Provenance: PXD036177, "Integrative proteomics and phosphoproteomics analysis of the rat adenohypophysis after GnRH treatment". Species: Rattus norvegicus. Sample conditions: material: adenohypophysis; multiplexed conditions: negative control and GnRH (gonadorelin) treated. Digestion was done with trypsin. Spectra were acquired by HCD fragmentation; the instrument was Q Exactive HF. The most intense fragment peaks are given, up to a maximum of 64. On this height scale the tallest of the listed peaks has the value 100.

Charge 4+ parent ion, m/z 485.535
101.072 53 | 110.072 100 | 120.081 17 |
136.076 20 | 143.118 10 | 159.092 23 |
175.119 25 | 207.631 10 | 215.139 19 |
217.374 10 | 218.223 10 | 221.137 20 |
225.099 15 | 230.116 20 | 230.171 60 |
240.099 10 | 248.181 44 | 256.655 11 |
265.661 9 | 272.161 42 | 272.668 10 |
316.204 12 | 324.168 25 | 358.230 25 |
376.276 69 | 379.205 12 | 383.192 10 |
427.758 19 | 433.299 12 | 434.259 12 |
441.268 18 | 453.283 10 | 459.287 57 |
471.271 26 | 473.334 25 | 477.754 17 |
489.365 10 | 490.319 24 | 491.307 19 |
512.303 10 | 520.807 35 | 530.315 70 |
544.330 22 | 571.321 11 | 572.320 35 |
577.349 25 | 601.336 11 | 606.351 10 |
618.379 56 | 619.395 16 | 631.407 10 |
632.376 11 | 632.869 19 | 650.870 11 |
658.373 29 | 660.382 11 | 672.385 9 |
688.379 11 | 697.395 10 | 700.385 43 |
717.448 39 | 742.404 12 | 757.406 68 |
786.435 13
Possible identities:
#1 (+229.16)-QTAQQIVSHVQNK(+229.16): 99%
Modified residues: a TMT 6/10/11-plex tag on the N-terminus and a TMT 6/10/11-plex tag on K13 | Bond coverage: 11 of 12 | Protein: Family with sequence similarity 120 member A (Fam120a, D4AB03) | Order not shown by the fragments: T2-A3
Fragment ions:
101.072 53 (imm Q) | 110.072 100 (imm H) | 120.081 17 (none) |
136.076 20 (none) | 143.118 10 (none) | 159.092 23 (none) |
175.119 25 (none) | 207.631 10 (none) | 215.139 19 (none) |
217.374 10 (none) | 218.223 10 (none) | 221.137 20 (none) |
225.099 15 (none) | 230.116 20 (none) | 230.171 60 (intact tag) |
240.099 10 (none) | 248.181 44 (none) | 256.655 11 (none) |
265.661 9 (none) | 272.161 42 (none) | 272.668 10 (none) |
316.204 12 (none) | 324.168 25 (int(VSH)) | 358.230 25 (b1) |
376.276 69 (y1) | 379.205 12 (none) | 383.192 10 (none) |
427.758 19 (y5²⁺) | 433.299 12 (none) | 434.259 12 (none) |
441.268 18 (b2-H2O) | 453.283 10 (none) | 459.287 57 (none) |
471.271 26 (y6²⁺) | 473.334 25 (none) | 477.754 17 (none) |
489.365 10 (none) | 490.319 24 (y2) | 491.307 19 (none) |
512.303 10 (b3-H2O) | 520.807 35 (y7²⁺) | 530.315 70 (b3) |
544.330 22 (none) | 571.321 11 (none) | 572.320 35 (none) |
577.349 25 (y8²⁺) | 601.336 11 (none) | 606.351 10 (none) |
618.379 56 (y3) | 619.395 16 (none) | 631.407 10 (none) |
632.376 11 (y9-H2O²⁺) | 632.869 19 (y9-NH3²⁺) | 650.870 11 (none) |
658.373 29 (b4) | 660.382 11 (none) | 672.385 9 (none) |
688.379 11 (none) | 697.395 10 (none) | 700.385 43 (none) |
717.448 39 (y4) | 742.404 12 (none) | 757.406 68 (none) |
786.435 13 (b5)